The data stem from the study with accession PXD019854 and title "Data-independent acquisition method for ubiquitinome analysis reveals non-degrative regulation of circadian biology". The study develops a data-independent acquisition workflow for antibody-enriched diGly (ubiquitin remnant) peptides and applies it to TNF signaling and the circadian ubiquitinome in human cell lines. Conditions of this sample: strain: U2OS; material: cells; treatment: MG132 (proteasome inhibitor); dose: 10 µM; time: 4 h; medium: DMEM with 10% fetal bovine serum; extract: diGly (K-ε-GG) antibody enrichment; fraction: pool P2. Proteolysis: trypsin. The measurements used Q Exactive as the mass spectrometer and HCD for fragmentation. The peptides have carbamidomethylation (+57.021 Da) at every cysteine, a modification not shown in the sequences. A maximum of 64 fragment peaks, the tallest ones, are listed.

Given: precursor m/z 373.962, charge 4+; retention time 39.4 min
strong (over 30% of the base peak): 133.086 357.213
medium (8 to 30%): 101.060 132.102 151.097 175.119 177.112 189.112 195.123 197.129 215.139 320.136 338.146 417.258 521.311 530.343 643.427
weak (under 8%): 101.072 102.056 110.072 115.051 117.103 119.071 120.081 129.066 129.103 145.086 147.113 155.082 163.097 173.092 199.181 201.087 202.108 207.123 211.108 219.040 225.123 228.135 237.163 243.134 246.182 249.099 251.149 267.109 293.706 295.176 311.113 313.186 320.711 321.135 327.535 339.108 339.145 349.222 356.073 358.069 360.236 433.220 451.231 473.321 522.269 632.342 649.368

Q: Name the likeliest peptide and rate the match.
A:
#1 EHALAQAELLK[GG]R | 99%

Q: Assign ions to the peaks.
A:
mz,ion
101.072,immonium Q
102.056,a1
110.072,immonium H
175.119,y1
249.099,b2-H2O
267.109,b2
320.136,b3-H2O
338.146,b3
417.258,y2
433.220,b4-H2O
451.231,b4
522.269,b5
530.343,y3
643.427,y4

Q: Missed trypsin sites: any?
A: None present.